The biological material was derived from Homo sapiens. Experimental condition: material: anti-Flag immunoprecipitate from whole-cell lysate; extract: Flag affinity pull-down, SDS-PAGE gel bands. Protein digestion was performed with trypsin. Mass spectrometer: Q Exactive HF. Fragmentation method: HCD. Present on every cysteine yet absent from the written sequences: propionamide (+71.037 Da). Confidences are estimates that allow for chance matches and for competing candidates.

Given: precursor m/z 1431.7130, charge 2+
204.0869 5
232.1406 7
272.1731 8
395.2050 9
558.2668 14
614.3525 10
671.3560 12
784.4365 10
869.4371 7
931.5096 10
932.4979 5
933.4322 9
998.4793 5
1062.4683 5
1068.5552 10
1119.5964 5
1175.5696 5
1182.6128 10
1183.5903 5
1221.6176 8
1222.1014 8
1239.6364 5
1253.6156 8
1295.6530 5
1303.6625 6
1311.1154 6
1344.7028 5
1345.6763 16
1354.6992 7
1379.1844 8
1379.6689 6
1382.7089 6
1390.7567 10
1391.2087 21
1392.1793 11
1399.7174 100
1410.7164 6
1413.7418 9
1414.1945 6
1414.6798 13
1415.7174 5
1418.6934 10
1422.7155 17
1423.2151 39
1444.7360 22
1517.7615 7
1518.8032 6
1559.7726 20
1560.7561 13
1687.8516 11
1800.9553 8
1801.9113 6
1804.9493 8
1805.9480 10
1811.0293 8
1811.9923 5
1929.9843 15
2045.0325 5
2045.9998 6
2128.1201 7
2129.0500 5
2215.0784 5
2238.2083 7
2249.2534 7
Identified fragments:
1399.7174 → prec-64(2+)
1423.2151 → prec-17(2+)
1444.7360 → y11
1559.7726 → y12
1422.7155 → prec-18(2+)
1345.6763 → y10
1929.9843 → y15
558.2668 → y4
671.3560 → y5
1687.8516 → y13
931.5096 → y7
1182.6128 → y9
1068.5552 → y8
1418.6934 → b12
784.4365 → y6
395.2050 → y3
933.4322 → b8
1221.6176 → y20-64(2+)
1253.6156 → y20(2+)
1800.9553 → y14
232.1406 → y2
1354.6992 → b12-64
1517.7615 → b13
869.4371 → b8-64
1303.6625 → b11
1311.1154 → y21(2+)
2215.0784 → y18-64
998.4793 → b9-64
1062.4683 → b9
1175.5696 → b10
2045.0325 → y16
Best candidate: LKDVQSM(ox)DELKDVYNHFLLYYGR 99%
Share of listed intensity explained: 63%
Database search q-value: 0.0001
Species: Homo sapiens
Neutral mass: 2861.411 Da
Residues whose order the peaks leave open: L1-K2, V4-M7, G22-R23